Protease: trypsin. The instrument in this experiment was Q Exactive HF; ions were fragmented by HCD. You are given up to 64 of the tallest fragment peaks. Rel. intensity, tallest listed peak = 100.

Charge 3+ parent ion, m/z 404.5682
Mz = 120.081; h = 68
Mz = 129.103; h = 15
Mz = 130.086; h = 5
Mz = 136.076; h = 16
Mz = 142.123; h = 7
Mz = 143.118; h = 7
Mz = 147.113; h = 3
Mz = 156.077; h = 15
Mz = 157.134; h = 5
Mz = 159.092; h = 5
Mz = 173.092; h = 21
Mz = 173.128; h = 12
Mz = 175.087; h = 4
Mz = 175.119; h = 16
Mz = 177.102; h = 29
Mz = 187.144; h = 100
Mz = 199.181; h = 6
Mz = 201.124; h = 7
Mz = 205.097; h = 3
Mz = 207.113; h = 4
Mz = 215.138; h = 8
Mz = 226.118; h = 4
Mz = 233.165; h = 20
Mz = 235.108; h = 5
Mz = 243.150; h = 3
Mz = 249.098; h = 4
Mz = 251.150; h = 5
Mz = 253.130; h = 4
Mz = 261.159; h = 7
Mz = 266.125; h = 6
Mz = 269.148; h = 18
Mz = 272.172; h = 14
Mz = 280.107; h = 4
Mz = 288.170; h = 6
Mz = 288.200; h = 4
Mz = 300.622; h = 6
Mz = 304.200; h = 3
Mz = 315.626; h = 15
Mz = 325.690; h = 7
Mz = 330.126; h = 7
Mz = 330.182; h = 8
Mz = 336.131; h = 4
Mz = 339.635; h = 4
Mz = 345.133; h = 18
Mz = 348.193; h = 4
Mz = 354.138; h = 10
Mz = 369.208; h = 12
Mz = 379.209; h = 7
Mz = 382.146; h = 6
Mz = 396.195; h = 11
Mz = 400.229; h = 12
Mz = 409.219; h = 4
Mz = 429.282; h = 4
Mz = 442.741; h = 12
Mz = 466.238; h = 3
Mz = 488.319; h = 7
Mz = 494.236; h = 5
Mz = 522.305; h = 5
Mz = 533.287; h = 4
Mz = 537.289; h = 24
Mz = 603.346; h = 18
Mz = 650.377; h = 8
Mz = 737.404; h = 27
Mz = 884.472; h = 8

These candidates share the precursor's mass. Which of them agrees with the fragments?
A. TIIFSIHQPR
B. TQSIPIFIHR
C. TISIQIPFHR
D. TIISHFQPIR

Candidate A. Counting the matched b and y ions gives 12 for A, 1 for B, 2 for C and 5 for D.

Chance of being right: 0.99
Fragment annotation: 120.081 is imm(F), 173.128 is internal SI-CO, 175.119 is y1, 187.144 is a2, 201.124 is internal SI, 207.113 is internal FS-CO, 215.138 is b2, 226.118 is internal QP, 233.165 is internal IF-CO, 235.108 is internal FS, 251.150 is internal IH, 261.159 is internal IF, 266.125 is internal HQ, 269.148 is y4++, 272.172 is y2, 325.690 is y5++, 330.182 is internal IFS-H2O, 348.193 is internal IFS, 369.208 is y6++, 379.209 is internal IHQ, 400.229 is y3, 442.741 is y7++, 466.238 is internal SIHQ, 537.289 is y4, 650.377 is y5, 737.404 is y6, 884.472 is y7